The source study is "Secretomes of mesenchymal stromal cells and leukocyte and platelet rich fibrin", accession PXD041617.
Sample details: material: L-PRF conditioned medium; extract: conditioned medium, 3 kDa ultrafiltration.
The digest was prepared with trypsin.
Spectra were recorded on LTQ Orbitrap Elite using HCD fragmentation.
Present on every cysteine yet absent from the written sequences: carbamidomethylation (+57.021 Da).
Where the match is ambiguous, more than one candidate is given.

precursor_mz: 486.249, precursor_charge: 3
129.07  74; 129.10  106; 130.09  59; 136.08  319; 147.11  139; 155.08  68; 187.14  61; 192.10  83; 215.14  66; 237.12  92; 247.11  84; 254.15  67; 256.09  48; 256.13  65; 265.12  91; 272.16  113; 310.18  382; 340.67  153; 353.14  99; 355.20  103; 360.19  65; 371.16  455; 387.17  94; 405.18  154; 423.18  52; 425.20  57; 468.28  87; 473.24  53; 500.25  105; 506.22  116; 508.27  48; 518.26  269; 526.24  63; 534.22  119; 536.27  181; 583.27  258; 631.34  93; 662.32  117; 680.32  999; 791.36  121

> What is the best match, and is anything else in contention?
YTITGLQPGTDYK
Posterior probability: 99%

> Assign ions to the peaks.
{"129.10": "y1-H2O", "130.09": "y1-NH3", "136.08": "immonium Y", "147.11": "y1", "155.08": "PG internal", "187.14": "TI-CO internal", "215.14": "TI internal", "237.12": "a2", "247.11": "b2-H2O", "254.15": "ITG-H2O internal", "256.13": "PGT internal", "265.12": "b2", "272.16": "ITG internal", "310.18": "y2", "340.67": "y6 2+", "360.19": "b3-H2O", "371.16": "PGTD internal", "425.20": "y3", "508.27": "a5", "518.26": "b5-H2O", "526.24": "y4", "534.22": "PGTDY internal", "536.27": "b5", "583.27": "y5", "631.34": "b6-H2O", "662.32": "y6-H2O", "680.32": "y6", "791.36": "y7-NH3"}

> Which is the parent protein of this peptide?
Fibronectin (FN1, P02751), residues 1959 to 1971.

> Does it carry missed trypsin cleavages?
Count: 0.